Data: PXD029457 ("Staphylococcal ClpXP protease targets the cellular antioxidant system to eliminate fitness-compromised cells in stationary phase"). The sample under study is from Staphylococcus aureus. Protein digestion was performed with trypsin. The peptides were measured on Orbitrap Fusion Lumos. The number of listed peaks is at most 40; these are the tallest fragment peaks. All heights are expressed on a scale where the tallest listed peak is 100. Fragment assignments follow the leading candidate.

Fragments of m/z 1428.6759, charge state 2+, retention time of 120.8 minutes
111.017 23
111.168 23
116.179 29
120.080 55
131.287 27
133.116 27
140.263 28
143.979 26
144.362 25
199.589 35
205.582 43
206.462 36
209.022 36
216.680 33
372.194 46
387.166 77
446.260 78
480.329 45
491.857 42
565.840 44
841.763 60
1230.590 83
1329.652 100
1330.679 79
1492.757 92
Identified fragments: 446.260 (y4), 1230.590 (y12), 1329.652 (y13), 1492.757 (y14), 372.194 (b3-H2O), 120.080 (immonium F)
Possible sequences:
1. EIFEQFVDC[Carbamidomethyl]PVYVDNDANIAALGEK	weak
Measured neutral mass: 2855.337 Da